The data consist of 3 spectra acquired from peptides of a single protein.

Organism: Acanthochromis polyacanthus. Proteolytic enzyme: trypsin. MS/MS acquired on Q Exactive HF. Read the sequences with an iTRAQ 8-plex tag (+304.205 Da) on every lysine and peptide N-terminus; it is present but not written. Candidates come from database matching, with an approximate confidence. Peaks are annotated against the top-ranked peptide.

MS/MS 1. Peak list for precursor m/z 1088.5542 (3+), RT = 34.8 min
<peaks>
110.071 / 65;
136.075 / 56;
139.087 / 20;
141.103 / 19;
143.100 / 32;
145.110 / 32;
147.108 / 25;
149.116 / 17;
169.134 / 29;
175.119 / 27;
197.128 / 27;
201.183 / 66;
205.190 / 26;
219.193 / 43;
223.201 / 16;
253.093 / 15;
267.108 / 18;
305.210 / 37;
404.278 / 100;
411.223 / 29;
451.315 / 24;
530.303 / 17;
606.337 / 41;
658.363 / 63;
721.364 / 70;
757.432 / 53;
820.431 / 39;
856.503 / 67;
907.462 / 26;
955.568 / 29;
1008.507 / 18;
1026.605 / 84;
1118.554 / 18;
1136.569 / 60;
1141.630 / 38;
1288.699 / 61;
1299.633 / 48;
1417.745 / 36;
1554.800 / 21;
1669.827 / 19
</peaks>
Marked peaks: 404.278 b1, 1026.605 y12, 721.364 b4, 856.503 y10, 110.071 imm(H), 658.363 y8, 1288.699 y14, 1136.569 b8, 136.075 imm(Y), 757.432 y9, 1299.633 b9, 606.337 b3, 820.431 b5, 1141.630 y13, 305.210 cleaved tag, 1417.745 y15, 169.134 int. PV-CO, 411.223 int. PVVD, 955.568 y11, 197.128 int. PV, 175.119 y1, 907.462 b6, 1554.800 y16, 1669.827 y17, 1008.507 b7, 1118.554 b8-H2O, 267.108 int. HE, 530.303 y6, 253.093 int. DH
Top hit: VSDDVSTQYPVVDHEFDAVVVGAGGAGLR, 99%

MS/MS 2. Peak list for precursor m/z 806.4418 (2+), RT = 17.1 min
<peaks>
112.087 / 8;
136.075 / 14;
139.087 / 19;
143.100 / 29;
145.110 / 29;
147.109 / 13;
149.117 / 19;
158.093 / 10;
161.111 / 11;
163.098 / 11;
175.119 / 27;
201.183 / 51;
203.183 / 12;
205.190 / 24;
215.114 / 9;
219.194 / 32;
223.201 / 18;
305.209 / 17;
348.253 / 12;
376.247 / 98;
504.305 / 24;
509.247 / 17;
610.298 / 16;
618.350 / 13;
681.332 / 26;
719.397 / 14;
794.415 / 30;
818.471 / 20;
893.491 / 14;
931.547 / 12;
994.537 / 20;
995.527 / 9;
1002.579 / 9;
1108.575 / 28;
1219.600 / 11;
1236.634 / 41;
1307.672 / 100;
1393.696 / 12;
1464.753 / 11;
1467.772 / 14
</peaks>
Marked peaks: 376.247 b1, 1236.634 y12, 794.415 y8, 1108.575 y11, 175.119 y1, 681.332 y7, 504.305 b2, 818.471 b5, 994.537 y10, 509.247 y5, 610.298 y6, 136.075 imm(Y), 719.397 b4, 893.491 y9, 618.350 b3, 931.547 b6, 348.253 a1, 1219.600 y12-NH3, 158.093 y1-NH3, 1002.579 b7, 215.114 y2-NH3, 112.087 imm(R-NH3)
Top hit: AQNTVIATGGYGR, 99%

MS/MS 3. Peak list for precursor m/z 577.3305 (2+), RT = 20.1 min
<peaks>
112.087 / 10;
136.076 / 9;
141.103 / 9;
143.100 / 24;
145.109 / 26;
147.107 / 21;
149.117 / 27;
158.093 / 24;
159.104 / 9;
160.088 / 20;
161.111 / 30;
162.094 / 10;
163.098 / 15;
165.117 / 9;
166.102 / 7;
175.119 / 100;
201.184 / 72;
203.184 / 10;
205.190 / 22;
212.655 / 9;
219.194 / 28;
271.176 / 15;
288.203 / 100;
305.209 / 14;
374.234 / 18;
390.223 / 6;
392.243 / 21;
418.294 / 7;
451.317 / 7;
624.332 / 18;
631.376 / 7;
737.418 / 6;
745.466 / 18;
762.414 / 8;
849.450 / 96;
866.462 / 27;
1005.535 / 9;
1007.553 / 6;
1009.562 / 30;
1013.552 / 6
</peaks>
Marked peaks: 175.119 y1, 288.203 y2, 866.462 b5, 158.093 y1-NH3, 392.243 b1, 624.332 b3, 271.176 y2-NH3, 112.087 imm(R-NH3), 762.414 y6, 631.376 y5, 737.418 b4
Top hit: SMTIEIR, 99%

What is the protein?
Succinate dehydrogenase [ubiquinone] flavoprotein subunit, mitochondrial (A0A3Q1G2I6).

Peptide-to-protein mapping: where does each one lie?
VSDDVSTQYPVVDHEFDAVVVGAGGAGLR (46-74), AQNTVIATGGYGR (248-260), SMTIEIR (345-351).

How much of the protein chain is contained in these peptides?
Residues covered: 49; residues in the protein: 663; coverage: 7%.